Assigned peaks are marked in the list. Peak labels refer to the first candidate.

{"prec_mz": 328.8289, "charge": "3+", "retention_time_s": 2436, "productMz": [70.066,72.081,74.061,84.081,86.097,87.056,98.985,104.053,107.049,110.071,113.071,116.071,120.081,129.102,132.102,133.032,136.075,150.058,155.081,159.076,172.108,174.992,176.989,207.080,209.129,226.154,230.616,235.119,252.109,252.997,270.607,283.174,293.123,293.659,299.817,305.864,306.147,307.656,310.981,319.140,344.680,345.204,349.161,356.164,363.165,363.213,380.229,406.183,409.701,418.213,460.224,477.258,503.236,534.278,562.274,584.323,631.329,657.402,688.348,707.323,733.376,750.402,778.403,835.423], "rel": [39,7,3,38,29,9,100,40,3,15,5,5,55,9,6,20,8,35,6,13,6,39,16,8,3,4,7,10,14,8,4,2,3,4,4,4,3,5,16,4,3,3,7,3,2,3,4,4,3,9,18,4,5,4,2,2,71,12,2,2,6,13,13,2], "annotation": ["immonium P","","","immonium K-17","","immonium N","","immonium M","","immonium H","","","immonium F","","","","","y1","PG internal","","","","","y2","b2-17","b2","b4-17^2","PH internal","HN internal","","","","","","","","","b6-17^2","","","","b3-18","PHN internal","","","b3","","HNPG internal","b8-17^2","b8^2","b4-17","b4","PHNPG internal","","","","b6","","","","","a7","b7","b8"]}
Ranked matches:
1. KPHNPGFGM [0.99]
Modifications: none | Formula: C44H65N13O11S | Explained intensity: 55% | Bonds covered: 6 of 8 | Taxon: Homo sapiens | Order not fixed by the main ion series: K1-P2, P5-G6

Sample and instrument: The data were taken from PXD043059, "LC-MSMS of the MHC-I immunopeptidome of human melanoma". The sample originates from Homo sapiens. Experimental condition: extract: MHC class I immunoprecipitated peptides. Digestion enzyme: none used. These spectra were measured on orbitrap.